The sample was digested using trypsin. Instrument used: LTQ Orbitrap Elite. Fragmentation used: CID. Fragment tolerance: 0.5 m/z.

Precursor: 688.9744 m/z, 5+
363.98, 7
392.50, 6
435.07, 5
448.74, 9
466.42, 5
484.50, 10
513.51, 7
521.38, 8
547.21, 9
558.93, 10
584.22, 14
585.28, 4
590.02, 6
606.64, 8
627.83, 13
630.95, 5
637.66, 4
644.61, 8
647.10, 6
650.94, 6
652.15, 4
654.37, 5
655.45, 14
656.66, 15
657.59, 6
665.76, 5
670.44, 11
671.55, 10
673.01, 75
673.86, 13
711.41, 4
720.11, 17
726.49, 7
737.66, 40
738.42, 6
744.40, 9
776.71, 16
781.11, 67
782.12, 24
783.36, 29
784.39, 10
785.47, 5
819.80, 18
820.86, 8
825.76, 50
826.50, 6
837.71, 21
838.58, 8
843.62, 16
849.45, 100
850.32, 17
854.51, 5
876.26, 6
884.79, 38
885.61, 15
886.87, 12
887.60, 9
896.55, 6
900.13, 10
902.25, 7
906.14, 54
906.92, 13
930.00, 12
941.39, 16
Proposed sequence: SKAILAAAGIAEDVKISELSEGQIDTLRDEVAK, 99%
Monoisotopic mass: 3439.8410 Da | Precursor error: -1.6 ppm | Share of listed intensity explained: 60% | Bonds covered: 12 of 32 | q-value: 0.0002 | Measured neutral mass: 3439.836 Da
Matched peaks:
b10^2: 448.74
b11^2: 484.50
b17^3: 547.21
b6: 584.22
b6 iso1: 585.28
b19^3: 627.83
b7: 655.45
y12^2: 673.01
b15^2: 720.11
b8: 726.49
y13^2: 737.66
y14^2: 781.11
b9: 783.36
b9 iso1: 784.39
y22^3: 825.76
y23^3: 849.45
b18^2: 884.79
y24^3: 886.87
b10: 896.55
y25^3: 906.14
b19^2: 941.39